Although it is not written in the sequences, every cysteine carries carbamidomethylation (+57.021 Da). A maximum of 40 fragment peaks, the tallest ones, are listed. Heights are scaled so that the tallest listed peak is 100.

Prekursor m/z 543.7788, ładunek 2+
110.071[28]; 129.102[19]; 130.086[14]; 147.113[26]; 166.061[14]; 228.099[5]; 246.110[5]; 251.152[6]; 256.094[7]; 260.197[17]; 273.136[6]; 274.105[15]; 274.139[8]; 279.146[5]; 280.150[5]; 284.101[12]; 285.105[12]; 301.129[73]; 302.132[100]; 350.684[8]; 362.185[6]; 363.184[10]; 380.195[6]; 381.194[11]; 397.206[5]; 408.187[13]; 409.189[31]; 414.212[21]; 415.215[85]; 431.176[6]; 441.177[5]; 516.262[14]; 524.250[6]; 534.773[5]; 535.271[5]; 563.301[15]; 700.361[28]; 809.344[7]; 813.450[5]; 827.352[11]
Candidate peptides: {"DGTIHSSELK": "90%"}
Calculated mass: 1085.5353 Da
Precursor error: +7.1 ppm
Share of listed intensity explained: 32%
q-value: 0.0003
Neutral mass: 1085.543 Da
Order not shown by the fragments: D1-T3, S6-E8
Interpreted peaks:
110.071[28] Imm-H; 129.102[19] y1-H2O; 130.086[14] y1-NH3; 147.113[26] y1; 166.061[14] unknown; 228.099[5] unknown; 246.110[5] a3; 251.152[6] unknown; 256.094[7] b3-H2O; 260.197[17] y2; 273.136[6] unknown; 274.105[15] b3; 274.139[8] unknown; 279.146[5] unknown; 280.150[5] unknown; 284.101[12] unknown; 285.105[12] unknown; 301.129[73] unknown; 302.132[100] unknown; 350.684[8] y6++; 362.185[6] unknown; 363.184[10] unknown; 380.195[6] unknown; 381.194[11] unknown; 397.206[5] unknown; 408.187[13] unknown; 409.189[31] unknown; 414.212[21] unknown; 415.215[85] unknown; 431.176[6] unknown; 441.177[5] unknown; 516.262[14] unknown; 524.250[6] b5; 534.773[5] precursor-H2O++; 535.271[5] precursor-H2O++ M+1; 563.301[15] y5; 700.361[28] y6; 809.344[7] b8-H2O; 813.450[5] y7; 827.352[11] b8

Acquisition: Proteins were subjected to digestion with trypsin. Fragmentation = HCD.